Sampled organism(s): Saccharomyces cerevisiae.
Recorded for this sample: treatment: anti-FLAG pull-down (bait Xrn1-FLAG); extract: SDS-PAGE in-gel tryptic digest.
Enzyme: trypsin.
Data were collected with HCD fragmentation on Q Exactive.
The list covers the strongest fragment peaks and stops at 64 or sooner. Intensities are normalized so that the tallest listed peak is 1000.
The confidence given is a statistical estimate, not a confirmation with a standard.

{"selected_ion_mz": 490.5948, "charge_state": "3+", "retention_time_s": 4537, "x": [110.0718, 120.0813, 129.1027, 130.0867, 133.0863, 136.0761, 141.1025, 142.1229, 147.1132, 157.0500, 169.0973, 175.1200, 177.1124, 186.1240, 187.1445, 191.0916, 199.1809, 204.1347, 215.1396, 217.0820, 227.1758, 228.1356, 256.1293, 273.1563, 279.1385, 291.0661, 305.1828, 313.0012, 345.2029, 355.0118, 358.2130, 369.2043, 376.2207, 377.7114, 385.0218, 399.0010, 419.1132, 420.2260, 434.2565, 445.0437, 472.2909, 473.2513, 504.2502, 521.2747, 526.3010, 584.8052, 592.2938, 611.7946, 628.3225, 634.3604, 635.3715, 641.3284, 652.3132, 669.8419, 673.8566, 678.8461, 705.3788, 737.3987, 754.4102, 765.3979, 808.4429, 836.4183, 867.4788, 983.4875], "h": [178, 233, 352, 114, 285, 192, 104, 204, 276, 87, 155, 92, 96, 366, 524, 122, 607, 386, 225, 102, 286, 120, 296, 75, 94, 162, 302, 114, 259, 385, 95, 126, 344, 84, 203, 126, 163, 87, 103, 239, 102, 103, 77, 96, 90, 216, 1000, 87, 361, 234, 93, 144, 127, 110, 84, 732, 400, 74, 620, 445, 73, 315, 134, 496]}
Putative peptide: ITSK[Carbamidomethyl]FMITDATGK (strong, 90%)
Chemical formula: C64H108N16O21S | Calculated mass: 1468.7596 Da | Matched intensity: 55% | Bonds covered: 11 of 12 | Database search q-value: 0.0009 | From protein: 5'-3' exoribonuclease 1 (XRN1, P22147) | Species: Saccharomyces cerevisiae | Neutral mass: 1468.763 Da
Peak identities: 592.2938 -> y6; 678.8461 -> y12^2+; 187.1445 -> a2; 983.4875 -> y9; 765.3979 -> b6; 705.3788 -> y7; 204.1347 -> y2; 186.1240 -> y2-18; 628.3225 -> y11^2+; 129.1027 -> y1-18; 376.2207 -> y4; 836.4183 -> y8; 305.1828 -> y3; 147.1132 -> y1; 634.3604 -> b5; 120.0813 -> immonium F; 215.1396 -> b2; 584.8052 -> y10^2+; 130.0867 -> y1-17; 669.8419 -> y12-18^2+; 217.0820 -> internal TD; 521.2747 -> internal TSK[Carbamidomethyl]F; 358.2130 -> y4-18; 420.2260 -> internal SK[Carbamidomethyl]F; 273.1563 -> internal SK[Carbamidomethyl]; 737.3987 -> a6